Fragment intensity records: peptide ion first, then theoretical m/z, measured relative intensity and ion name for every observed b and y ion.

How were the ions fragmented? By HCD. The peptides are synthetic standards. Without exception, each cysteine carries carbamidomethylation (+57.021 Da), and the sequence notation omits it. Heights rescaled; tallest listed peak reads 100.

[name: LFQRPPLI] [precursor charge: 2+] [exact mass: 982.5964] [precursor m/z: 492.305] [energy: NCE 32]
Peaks
132.102[25] y1
245.186[5] y2
261.160[10] b2
321.690[15] b5 2+
370.216[12] b6 2+
426.758[9] b7 2+
435.763[9] y7 2+
439.292[20] y4
545.319[10] b4
595.393[18] y5
723.451[100] y6
739.425[10] b6
852.509[13] b7
870.520[42] y7

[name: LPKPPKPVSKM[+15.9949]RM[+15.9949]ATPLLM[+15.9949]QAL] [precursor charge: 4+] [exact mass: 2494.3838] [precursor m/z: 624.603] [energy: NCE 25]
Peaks
132.102[13] y1
203.139[13] y2
211.144[4] b2
331.198[4] y3
339.239[6] b3
478.233[2] y4
565.653[6] b15 3+
598.004[4] b16 3+
635.699[52] b17 3+
661.440[1] b6
673.393[100] b18 3+
722.405[64] b19 3+
765.091[33] b20 3+
788.770[11] b21 3+
847.976[4] b15 2+
953.044[11] b17 2+
1009.586[9] b18 2+
1083.104[5] b19 2+

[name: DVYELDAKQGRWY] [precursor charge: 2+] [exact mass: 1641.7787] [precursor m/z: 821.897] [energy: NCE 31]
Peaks
182.081[11] y1
215.103[51] b2
368.160[6] y2
378.166[57] b3
419.222[4] y6 2+
454.741[12] y7 2+
507.209[59] b4
512.254[14] y8 2+
568.796[34] y9 2+
581.283[53] y4
620.293[13] b5
633.317[34] y10 2+
638.320[23] b11 2+
709.342[75] y5
714.849[84] y11 2+
731.360[5] b12 2+
735.320[8] b6
764.383[15] y12 2+
806.357[4] b7
837.437[50] y6
908.474[84] y7
1023.501[100] y8
1062.510[5] b9
1136.585[63] y9
1265.627[43] y10
1428.691[24] y11